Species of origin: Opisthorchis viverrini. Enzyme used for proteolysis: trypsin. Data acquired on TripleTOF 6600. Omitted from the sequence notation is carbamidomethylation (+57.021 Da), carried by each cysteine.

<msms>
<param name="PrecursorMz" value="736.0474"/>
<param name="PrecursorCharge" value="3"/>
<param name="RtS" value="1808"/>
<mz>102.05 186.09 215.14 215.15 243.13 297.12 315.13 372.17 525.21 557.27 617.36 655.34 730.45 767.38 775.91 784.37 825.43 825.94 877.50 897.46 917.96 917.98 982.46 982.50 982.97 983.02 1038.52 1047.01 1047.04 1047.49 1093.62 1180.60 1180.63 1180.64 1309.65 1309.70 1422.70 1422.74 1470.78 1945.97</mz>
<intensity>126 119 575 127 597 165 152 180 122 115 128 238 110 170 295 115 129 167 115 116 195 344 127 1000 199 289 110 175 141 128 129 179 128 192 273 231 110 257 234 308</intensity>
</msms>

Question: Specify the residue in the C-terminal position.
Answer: Residue: lysine (K).

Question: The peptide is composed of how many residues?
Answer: Number of residues: 19.

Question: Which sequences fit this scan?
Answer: LEEGQVQLESSEFLDNLKK
Probability correct: 99%

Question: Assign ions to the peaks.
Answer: 982.50 y17++, 243.13 b2, 215.14 a2, 917.98 y16++, 1945.97 y17-H2O, 775.91 y13++, 1309.65 y11, 1422.74 y12, 655.34 y11++, 372.17 b3, 1047.01 y18++, 767.38 y13-NH3++, 297.12 int(EGQ-H2O), 315.13 int(EGQ), 825.43 y14++, 617.36 y5, 1180.63 y10, 102.05 immonium E, 186.09 int(GQ), 897.46 b8, 784.37 b7, 877.50 y7, 730.45 y6, 1038.52 y18-NH3++

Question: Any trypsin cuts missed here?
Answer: The count is 1, after K18.

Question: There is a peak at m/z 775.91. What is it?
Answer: The signal at m/z 775.91 is annotated y13++: the last 13 residues (QLESSEFLDNLKK), charge 2+.

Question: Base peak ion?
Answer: m/z 982.50 is due to y17++, that is, the last 17 residues (EGQVQLESSEFLDNLKK), charge 2+.